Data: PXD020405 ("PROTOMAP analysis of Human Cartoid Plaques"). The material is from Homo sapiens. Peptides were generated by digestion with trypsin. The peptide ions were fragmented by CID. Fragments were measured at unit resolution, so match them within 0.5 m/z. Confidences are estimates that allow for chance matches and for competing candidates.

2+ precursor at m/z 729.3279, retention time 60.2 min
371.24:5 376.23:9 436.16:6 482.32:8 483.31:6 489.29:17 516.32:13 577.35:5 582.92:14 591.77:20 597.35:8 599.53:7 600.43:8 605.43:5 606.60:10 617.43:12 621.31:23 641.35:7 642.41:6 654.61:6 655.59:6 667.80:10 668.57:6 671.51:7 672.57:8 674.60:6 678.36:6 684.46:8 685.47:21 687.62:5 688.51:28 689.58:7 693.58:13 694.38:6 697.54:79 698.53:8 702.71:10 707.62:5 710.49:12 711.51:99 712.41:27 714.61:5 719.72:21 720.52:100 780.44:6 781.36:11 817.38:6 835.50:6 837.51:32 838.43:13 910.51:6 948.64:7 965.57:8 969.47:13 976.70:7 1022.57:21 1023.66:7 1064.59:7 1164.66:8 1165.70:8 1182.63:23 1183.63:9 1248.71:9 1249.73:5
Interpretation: C[Propionamide]TC[Carbamidomethyl]GQGYQLSAAK [probable]
Modified residues: propionamide on C1 and carbamidomethylation on C3
Formula: C59H96N18O21S2
Share of listed intensity explained: 41%
Bonds covered: 8 of 12
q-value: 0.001
From protein: Latent-transforming growth factor beta-binding protein 1 (LTBP1, Q14766)
Protein positions: 1103-1115
Protein's organism: Homo sapiens
Order not fixed by the main ion series: C1-T2, S10-K13
Ions assigned:
376.23	y4
489.29	y5
617.43	y6
780.44	y7
837.51	y8
965.57	y9
1022.57	y10
1182.63	y11
591.77	y11²⁺
436.16	b3
621.31	b5
678.36	b6
969.47	b8
600.43	y6-NH3
948.64	y9-NH3
1164.66	y11-H2O
582.92	y11-H2O²⁺
1064.59	b9-H2O
720.52	parent-H2O²⁺
838.43	y8 iso1
1023.66	y10 iso1
1165.70	y11-H2O iso1
1183.63	y11 iso1